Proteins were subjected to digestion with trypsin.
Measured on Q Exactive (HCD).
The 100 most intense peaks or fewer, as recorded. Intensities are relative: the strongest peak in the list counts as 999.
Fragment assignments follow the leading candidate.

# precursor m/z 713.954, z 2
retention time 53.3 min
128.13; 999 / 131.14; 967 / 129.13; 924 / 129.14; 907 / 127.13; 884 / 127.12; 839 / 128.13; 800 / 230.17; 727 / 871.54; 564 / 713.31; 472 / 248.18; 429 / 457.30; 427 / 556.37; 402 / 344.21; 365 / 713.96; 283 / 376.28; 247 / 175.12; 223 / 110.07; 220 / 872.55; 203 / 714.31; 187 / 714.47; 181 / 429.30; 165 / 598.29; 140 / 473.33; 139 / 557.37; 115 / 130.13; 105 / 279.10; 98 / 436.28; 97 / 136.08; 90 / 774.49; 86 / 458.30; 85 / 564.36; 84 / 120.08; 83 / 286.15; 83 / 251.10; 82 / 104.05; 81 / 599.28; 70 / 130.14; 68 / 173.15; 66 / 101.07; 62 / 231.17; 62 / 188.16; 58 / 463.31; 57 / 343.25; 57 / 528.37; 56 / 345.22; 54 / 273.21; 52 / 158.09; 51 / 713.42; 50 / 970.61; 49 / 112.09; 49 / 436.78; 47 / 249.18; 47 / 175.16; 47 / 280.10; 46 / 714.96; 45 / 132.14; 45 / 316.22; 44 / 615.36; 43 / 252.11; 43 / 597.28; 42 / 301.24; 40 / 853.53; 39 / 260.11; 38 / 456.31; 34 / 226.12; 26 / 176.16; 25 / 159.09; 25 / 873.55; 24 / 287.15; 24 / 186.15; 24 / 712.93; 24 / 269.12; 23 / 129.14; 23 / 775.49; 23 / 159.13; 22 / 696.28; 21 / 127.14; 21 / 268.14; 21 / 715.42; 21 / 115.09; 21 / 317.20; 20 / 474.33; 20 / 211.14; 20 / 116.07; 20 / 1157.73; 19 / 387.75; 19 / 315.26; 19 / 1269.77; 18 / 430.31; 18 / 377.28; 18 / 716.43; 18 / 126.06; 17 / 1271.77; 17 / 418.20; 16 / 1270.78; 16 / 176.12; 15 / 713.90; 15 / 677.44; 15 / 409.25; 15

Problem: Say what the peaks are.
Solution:
376.28  y1+
463.31  y2+
564.36  y3+
677.44  y4+
774.49  y5+
387.75  y5++
871.54  y6+
436.28  y6++
970.61  y7+
344.21  b1+
457.30  b2+
556.37  b3+
853.53  y6-H2O+
316.22  a1+
429.30  a2+
528.37  a3+
713.96  p++
211.14  PL internal
409.25  PPLT internal
230.17  cleaved tag
127.12  tag reporter
127.13  tag reporter
127.14  tag reporter
128.13  tag reporter
128.13  tag reporter
129.13  tag reporter
129.14  tag reporter
129.14  tag reporter
130.13  tag reporter
130.14  tag reporter
131.14  tag reporter
132.14  tag reporter iso1
231.17  cleaved tag iso1
345.22  b1+ iso1
377.28  y1+ iso1
430.31  a2+ iso1
436.78  y6++ iso1
458.30  b2+ iso1
557.37  b3+ iso1
775.49  y5+ iso1
872.55  y6+ iso1
873.55  y6+ iso2

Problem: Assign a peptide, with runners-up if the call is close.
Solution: [+229.1629]-NIVPPLTSK[+229.1629] (very high, 99%)

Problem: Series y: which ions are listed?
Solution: y1, y2, y3, y4, y5, y6 and y7.

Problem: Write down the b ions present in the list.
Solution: b1, b2 and b3.

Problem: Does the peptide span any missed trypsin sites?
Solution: Zero missed sites.